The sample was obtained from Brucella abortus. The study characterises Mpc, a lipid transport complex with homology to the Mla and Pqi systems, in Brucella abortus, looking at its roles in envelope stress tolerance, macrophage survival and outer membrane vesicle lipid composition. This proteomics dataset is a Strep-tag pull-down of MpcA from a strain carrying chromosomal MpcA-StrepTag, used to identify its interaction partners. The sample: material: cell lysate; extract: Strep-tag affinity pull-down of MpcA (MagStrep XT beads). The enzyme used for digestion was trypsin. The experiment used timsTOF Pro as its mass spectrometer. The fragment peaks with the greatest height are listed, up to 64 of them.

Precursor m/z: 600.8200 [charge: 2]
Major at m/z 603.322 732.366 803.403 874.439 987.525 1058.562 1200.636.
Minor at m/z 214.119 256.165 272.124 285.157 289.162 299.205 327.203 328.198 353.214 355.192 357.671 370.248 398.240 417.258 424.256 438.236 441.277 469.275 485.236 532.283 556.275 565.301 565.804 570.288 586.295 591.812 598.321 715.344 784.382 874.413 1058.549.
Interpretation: AAAIAAEADKGGR
ID confidence: 0.99
Molecular formula: C49H85N17O18
Monoisotopic mass: 1199.6258 Da
Precursor error: -0.3 ppm
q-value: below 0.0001
Species: Brucella abortus
Stretches of unproven order: G11-R13
Peak identities:
ion	m/z
parent	1200.636
y9	874.439
y8	803.403
y10	987.525
y7	732.366
y11	1058.562
y6	603.322
y4	417.258
b4	327.203
b5	398.240
y5	532.283
b3	214.119
a5	370.248
AAI internal	256.165
b6	469.275
y3	289.162
b9	784.382
b7	598.321
y12++ isotope	565.804
y7-NH3	715.344
y12++	565.301
AAE internal	272.124
y6-NH3	586.295
parent-H2O++	591.812